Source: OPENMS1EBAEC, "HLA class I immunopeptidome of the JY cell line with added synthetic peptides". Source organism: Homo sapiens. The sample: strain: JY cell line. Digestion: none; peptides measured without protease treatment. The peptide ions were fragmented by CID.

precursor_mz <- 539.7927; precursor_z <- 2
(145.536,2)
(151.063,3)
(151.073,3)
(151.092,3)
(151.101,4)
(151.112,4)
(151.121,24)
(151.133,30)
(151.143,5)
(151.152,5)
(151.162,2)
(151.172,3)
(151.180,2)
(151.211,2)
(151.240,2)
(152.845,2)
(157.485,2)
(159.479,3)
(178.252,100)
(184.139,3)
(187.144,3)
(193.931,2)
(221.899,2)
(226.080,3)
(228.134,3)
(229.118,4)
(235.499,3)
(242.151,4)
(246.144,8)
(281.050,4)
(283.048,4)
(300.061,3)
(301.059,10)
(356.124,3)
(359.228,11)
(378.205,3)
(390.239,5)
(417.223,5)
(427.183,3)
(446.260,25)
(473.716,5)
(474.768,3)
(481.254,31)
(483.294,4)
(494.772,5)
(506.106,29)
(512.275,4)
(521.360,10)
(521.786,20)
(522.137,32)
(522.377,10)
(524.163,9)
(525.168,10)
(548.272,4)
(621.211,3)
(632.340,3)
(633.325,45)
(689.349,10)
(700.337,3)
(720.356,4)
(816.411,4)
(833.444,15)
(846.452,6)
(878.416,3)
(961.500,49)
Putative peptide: LLYNESLQV
Confidence: 90%
Alternatives: VKEFESLQV 10%
Different peptides fit this precursor.
Modifications: none
Molecular formula: C49H79N11O16
Calculated monoisotopic mass: 1077.5706 Da
Share of listed intensity explained: 29%
Bond coverage: 5 of 8
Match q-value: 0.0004
Species: Homo sapiens
Order not shown by the fragments: L1-Y3, N4-E5
Peak identities for the leading candidate:
y2 +QV: 246.144
y3 +L: 359.228
y4 +S: 446.260
y6 +NE: 689.349
b3 +LLY: 390.239
b5 +NE: 633.325
b6 +S: 720.356
b7 +L: 833.444
b8 +Q: 961.500
y2-H2O: 228.134
y2-NH3: 229.118
b7-NH3: 816.411